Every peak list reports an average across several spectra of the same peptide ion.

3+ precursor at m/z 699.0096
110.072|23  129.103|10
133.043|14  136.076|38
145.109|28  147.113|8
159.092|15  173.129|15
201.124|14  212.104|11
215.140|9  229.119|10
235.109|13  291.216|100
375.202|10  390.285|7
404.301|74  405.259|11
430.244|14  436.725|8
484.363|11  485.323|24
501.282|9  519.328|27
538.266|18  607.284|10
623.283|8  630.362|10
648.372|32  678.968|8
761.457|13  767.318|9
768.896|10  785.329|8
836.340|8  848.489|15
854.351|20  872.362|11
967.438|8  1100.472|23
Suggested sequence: (itraq4)-ETYC(cam)SSLDFSLEDLK(itraq4)
Assignment confidence: firm
PTMs: an iTRAQ 4-plex tag on the N-terminus, carbamidomethylation on C4 and an iTRAQ 4-plex tag on K15 | Chemical formula: C86[13C]6H143N19[15N]2O32S | Bonds covered: 11 of 14
Ion assignments:
- y1 +K(itraq4), 291.216
- y2 +L, 404.301
- y3 +D, 519.328
- y4 +E, 648.372
- y5 +L, 761.457
- y6 +S, 848.489
- b2 +(itraq4)-ET, 375.202
- b3 +Y, 538.266
- b5 +C(cam)S, 785.329
- b6 +S, 872.362
- b8 +LD, 1100.472
- y4-H2O, 630.362
- b5-H2O, 767.318
- b6-H2O, 854.351
- b7-H2O, 967.438
- int(SL-CO), 173.129
- int(SL), 201.124
- int(LD), 229.119
- int(FS), 235.109
- imm. C(cam), 133.043
- imm. Y, 136.076
- tag ion, 145.109

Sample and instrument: The biological source of the sample is Plasmodium falciparum. Ion dissociation was performed by HCD.